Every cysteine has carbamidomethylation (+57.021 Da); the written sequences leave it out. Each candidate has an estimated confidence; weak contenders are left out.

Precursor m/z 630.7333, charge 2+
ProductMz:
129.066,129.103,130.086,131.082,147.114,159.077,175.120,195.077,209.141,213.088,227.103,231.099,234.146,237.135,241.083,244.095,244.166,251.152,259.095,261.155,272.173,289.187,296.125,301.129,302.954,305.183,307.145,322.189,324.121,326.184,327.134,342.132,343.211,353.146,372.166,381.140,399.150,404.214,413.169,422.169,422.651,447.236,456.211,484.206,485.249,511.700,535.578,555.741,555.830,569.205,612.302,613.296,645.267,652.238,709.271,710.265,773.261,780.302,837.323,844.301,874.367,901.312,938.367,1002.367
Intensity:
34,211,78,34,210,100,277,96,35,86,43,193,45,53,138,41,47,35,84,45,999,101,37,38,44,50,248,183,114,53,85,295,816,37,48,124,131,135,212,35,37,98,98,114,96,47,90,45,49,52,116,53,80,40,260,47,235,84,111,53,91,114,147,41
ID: EETGAGM(+15.99)M(+15.99)DCK - 99%
Mods: oxidation on M7 and oxidation on M8 | Calculated mass: 1259.4468 Da | Intensity explained: 32% | Precursor neutral mass: 1259.452 Da | Residues whose order the peaks leave open: G6-M7
Interpreted peaks:
  147.114 y1
  307.145 y2
  422.169 y3
  569.205 y4
  773.261 y6
  844.301 y7
  422.651 y7²⁺
  901.312 y8
  1002.367 y9
  259.095 b2
  129.103 y1-H2O
  130.086 y1-NH3
  652.238 y5-CH4SO
  780.302 y7-CH4SO
  837.323 y8-CH4SO
  938.367 y9-CH4SO
  241.083 b2-H2O
  342.132 b3-H2O
  399.150 b4-H2O
  231.099 a2

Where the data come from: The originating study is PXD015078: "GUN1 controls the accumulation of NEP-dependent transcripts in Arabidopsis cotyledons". Material from Arabidopsis thaliana was analysed. Sample conditions: strain: Col-0; genotype: wild type; material: seedlings (cotyledons); treatment: lincomycin; time: 6 days after sowing; extract: soluble protein fraction. Digestion enzyme: trypsin. Analysis was carried out on Q Exactive.